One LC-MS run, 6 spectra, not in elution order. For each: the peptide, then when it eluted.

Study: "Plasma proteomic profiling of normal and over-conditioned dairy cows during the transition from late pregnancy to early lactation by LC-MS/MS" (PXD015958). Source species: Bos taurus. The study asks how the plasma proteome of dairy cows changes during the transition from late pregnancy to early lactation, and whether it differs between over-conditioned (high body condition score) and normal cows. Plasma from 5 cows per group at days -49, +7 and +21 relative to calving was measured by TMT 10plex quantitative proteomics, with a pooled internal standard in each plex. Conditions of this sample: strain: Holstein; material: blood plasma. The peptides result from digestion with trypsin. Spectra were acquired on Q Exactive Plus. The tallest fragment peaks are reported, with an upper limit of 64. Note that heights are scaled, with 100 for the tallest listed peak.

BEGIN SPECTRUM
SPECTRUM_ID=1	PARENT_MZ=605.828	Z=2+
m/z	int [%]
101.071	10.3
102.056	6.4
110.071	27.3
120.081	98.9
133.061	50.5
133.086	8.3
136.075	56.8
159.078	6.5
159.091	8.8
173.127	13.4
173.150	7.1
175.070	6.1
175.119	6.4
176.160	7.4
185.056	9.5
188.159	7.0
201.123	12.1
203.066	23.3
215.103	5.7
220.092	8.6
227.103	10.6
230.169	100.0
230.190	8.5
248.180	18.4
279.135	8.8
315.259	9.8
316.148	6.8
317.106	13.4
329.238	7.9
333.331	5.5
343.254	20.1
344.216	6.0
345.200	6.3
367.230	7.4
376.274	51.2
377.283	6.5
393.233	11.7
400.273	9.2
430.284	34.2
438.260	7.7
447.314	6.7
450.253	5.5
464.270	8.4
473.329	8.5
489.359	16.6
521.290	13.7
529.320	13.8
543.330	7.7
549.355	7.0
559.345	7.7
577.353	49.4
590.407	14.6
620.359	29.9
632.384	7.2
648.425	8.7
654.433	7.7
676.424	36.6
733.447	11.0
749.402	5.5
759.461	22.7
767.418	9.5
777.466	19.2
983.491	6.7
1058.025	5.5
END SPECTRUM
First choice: (+229.16)-LSFVTVDSN [0.99]
Peak identities: 230.169 [cleaved tag], 120.081 [immonium F], 133.061 [y1], 577.353 [b3], 676.424 [b4], 430.284 [b2], 203.066 [y2-17], 759.461 [b5-18], 343.254 [b1], 777.466 [b5], 317.106 [y3-18], 315.259 [a1], 648.425 [a4], 220.092 [y2], 559.345 [b3-18], 549.355 [a3], 316.148 [int. TVD]
Recorded at 88.2 min

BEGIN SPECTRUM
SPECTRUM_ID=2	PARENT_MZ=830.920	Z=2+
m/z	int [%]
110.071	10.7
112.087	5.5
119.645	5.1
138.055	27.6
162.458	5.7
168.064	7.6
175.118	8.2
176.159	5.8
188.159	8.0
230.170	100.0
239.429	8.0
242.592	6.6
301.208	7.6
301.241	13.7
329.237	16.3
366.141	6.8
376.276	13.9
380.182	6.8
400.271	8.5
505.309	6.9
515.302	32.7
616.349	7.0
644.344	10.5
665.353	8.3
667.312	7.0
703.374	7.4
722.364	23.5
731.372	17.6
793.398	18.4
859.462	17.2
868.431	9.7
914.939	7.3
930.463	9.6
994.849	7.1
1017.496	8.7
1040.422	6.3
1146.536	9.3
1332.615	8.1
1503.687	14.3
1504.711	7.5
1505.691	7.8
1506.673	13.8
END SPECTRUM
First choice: (+229.16)-VADESHAGC(+57.02)EK(+229.16) [0.99]
Peak identities: 230.170 [cleaved tag], 515.302 [b3], 722.364 [y4], 793.398 [y5], 731.372 [b5], 329.237 [b1], 376.276 [y1], 301.241 [a1], 110.071 [immonium H], 644.344 [b4], 868.431 [b6], 930.463 [y6], 1146.536 [y8], 1017.496 [y7], 400.271 [b2], 665.353 [y3], 1332.615 [y10], 616.349 [a4], 505.309 [y2]
Recorded at 37.5 min

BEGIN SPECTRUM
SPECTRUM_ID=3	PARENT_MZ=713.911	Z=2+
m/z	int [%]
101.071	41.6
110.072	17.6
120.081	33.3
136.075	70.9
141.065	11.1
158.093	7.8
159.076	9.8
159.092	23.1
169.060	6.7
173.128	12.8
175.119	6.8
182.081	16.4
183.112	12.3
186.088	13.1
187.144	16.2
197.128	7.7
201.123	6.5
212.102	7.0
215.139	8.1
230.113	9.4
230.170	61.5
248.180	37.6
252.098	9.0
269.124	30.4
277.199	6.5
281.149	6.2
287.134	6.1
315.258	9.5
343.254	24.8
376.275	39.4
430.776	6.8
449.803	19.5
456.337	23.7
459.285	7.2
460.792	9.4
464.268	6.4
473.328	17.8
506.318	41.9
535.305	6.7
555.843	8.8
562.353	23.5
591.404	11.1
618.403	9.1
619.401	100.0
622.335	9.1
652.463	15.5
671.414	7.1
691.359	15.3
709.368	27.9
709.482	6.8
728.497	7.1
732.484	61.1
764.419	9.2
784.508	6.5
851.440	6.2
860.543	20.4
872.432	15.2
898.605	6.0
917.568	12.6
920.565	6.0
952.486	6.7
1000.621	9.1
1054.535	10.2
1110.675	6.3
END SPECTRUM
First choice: (+229.16)-LYLIQGTQVY [0.99]
Peak identities: 619.401 [b3], 136.075 [immonium Y], 230.170 [cleaved tag], 732.484 [b4], 506.318 [b2], 101.071 [immonium Q], 269.124 [int. QGT-18], 343.254 [b1], 860.543 [b5], 182.081 [y1], 917.568 [b6], 591.404 [a3], 315.258 [a1], 281.149 [y2], 287.134 [int. QGT]
Recorded at 97.7 min

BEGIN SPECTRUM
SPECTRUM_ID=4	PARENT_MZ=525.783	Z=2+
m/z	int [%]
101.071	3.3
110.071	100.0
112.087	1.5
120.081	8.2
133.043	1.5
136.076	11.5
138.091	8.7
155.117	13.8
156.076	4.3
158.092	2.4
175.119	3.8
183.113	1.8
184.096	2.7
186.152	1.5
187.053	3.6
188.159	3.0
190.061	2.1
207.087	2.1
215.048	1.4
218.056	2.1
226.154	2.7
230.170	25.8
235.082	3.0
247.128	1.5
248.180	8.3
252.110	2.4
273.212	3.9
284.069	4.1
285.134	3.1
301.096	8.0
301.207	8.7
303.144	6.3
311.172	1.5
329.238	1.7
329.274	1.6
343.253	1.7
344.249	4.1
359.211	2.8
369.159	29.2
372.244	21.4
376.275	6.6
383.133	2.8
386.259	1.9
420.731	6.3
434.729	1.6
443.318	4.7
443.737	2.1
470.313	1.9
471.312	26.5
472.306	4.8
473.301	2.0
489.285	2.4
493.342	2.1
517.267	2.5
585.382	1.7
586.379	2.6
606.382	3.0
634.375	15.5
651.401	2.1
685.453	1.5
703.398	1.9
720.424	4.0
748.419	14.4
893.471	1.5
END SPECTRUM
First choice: (+229.16)-AAVYNHF [0.85]
Peak identities: 110.071 [immonium H], 471.312 [b3], 230.170 [cleaved tag], 372.244 [b2], 634.375 [b4], 748.419 [b5], 136.076 [immonium Y], 301.207 [b1], 120.081 [immonium F], 303.144 [y2], 443.318 [a3], 344.249 [a2], 720.424 [a5], 273.212 [a1], 285.134 [y2-18], 606.382 [a4], 517.267 [p-17^2], 252.110 [int. NH], 434.729 [b6-17^2]
Recorded at 57.0 min

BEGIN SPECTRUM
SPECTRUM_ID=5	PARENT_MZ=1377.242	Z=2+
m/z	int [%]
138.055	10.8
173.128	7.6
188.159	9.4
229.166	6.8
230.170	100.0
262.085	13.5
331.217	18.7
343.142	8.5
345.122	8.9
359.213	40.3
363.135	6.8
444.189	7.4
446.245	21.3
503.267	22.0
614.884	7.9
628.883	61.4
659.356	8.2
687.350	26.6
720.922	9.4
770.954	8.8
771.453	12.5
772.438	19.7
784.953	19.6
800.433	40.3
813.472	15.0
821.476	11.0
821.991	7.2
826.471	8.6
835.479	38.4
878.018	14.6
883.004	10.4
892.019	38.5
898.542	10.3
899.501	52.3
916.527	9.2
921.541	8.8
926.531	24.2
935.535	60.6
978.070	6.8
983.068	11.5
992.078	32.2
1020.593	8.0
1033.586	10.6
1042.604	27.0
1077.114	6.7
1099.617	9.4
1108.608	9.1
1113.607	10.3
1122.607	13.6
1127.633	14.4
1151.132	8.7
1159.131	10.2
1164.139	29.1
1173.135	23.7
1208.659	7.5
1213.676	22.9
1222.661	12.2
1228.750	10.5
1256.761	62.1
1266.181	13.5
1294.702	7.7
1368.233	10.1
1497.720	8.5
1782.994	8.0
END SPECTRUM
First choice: (+229.16)-ESGPSLVK(+229.16)PSQTLSLTC(+57.02)TVSGF [0.99]
Peak identities: 230.170 [cleaved tag], 1256.761 [b8], 935.535 [b14^2], 899.501 [b7], 800.433 [b6], 359.213 [b1], 892.019 [b13^2], 835.479 [b12^2], 992.078 [b15^2], 1164.139 [b18-18^2], 1042.604 [b16^2], 687.350 [b5], 926.531 [b14-18^2], 1173.135 [b18^2], 1213.676 [b19-18^2], 503.267 [b3], 446.245 [b2], 772.438 [a6], 784.953 [b11^2], 331.217 [a1], 1122.607 [b17^2], 262.085 [int. TC(+57.02)], 1266.181 [b20^2], 983.068 [b15-18^2], 1033.586 [b16-18^2], 1113.607 [b17-18^2], 1368.233 [p-18^2], 345.122 [int. TC(+57.02)T-18], 826.471 [b12-18^2], 1497.720 [y14], 659.356 [a5], 1294.702 [b21^2], 363.135 [int. TC(+57.02)T]
Recorded at 89.6 min

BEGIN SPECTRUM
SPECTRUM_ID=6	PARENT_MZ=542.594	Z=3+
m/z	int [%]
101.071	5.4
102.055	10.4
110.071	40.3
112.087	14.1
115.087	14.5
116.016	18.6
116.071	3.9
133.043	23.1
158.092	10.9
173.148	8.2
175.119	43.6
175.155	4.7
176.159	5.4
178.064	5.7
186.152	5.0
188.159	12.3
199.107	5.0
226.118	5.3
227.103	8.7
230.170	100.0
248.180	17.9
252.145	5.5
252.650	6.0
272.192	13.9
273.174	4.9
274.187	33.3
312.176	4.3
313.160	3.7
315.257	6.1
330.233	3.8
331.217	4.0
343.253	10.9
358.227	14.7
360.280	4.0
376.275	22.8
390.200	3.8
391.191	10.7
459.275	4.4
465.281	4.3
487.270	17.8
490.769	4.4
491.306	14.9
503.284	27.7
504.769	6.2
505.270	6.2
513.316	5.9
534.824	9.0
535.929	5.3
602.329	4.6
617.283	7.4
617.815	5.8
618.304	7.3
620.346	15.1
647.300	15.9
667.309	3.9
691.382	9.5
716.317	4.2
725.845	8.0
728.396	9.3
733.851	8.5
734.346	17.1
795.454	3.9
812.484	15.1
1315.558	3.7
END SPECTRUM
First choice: (+229.16)-QEC(+57.02)C(+57.02)QAEDK(+229.16) [0.99]
Peak identities: 230.170 [cleaved tag], 133.043 [immonium C(cam)], 376.275 [y1], 487.270 [b2], 647.300 [b3], 620.346 [y3], 491.306 [y2], 358.227 [b1], 102.055 [immonium E], 691.382 [y4], 101.071 [immonium Q], 602.329 [y3-18], 459.275 [a2], 330.233 [a1]
Recorded at 37.2 min